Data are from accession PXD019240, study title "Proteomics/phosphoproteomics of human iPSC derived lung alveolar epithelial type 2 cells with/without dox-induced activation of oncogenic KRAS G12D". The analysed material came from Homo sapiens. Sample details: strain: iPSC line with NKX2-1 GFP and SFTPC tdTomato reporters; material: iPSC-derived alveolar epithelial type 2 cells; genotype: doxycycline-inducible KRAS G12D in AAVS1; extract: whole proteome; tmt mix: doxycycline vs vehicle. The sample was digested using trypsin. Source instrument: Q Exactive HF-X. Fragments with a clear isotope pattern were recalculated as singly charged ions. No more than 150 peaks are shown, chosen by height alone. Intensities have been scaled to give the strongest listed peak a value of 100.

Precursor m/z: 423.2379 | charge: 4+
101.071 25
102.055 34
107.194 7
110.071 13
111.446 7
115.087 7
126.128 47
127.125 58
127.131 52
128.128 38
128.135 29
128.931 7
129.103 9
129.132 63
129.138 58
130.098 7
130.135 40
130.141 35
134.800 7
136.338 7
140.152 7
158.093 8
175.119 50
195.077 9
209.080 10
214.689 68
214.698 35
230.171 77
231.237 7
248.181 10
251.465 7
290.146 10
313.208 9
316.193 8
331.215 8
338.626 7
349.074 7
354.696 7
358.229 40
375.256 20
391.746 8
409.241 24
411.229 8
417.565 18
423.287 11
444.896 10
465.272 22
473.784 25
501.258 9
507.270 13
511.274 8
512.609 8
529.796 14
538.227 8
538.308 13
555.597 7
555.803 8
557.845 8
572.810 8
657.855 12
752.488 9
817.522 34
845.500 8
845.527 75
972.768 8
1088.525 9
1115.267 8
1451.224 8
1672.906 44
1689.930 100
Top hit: [TMT6plex]-QQEEEERK[TMT6plex]R
Certainty: 99%
Competing matches: none found
Monoisotopic mass: 1688.9211 Da
Precursor error: +0.8 ppm
Explained intensity: 59%
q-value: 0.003
Source protein: Spectrin beta chain, non-erythrocytic 1 (SPTBN1, Q01082)
Protein's organism: Homo sapiens
What each peak is: 101.071: immonium Q, 102.055: immonium E, 126.128: reporter ion, 127.125: reporter ion, 127.131: reporter ion, 128.128: reporter ion, 128.135: reporter ion, 129.132: reporter ion, 129.138: reporter ion, 130.135: reporter ion, 130.141: reporter ion, 158.093: y1-NH3, 175.119: y1, 230.171: whole tag, 316.193: y5³⁺, 358.229: b1, 465.272: y5-NH3²⁺, 473.784: y5²⁺, 529.796: y6-NH3²⁺, 538.308: y6²⁺, 657.855: y8-H2O²⁺, 817.522: y4, 1689.930: precursor